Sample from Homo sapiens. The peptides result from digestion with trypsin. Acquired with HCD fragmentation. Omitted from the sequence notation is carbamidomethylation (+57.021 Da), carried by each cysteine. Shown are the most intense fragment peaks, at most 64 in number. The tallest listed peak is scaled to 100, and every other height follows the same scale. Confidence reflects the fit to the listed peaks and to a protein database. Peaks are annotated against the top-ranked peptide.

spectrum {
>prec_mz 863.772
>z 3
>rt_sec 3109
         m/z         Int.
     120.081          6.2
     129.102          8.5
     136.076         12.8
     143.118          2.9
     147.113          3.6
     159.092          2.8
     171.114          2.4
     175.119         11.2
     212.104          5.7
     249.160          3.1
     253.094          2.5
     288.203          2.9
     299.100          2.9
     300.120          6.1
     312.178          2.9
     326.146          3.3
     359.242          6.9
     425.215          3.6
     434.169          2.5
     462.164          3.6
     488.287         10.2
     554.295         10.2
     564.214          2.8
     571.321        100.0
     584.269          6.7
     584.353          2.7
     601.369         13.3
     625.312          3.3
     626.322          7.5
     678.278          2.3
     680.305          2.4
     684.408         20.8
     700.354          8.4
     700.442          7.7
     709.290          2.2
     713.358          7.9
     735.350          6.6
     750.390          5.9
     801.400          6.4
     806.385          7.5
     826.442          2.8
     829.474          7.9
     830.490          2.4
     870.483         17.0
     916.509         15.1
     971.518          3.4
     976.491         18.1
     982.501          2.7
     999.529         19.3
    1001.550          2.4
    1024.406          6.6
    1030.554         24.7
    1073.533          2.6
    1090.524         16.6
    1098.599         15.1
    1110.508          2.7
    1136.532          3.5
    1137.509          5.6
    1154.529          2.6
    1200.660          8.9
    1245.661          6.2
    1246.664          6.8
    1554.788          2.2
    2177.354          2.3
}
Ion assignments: 136.076: Imm-Y, 159.092: Imm-W, 175.119: y1, 288.203: y2, 300.120: internal PSD, 359.242: y3, 488.287: y4, 584.269: internal PSDGIN, 601.369: y5, 700.442: y6, 735.350: b5, 750.390: y14^2, 806.385: b6, 829.474: y7, 916.509: y8, 976.491: b8, 1030.554: y9, 1090.524: b9, 1200.660: y11
Call: KEQWYAGINPSDGINSEVLEAIR [0.99]
Theoretical neutral mass: 2588.2871 Da
Intensity explained: 36%
Bonds covered: 14 of 22
Source protein: Mitotic interactor and substrate of PLK1 (MISP, Q8IVT2)
Location: 634-656
Species: Homo sapiens
Observed mass: 2588.294 Da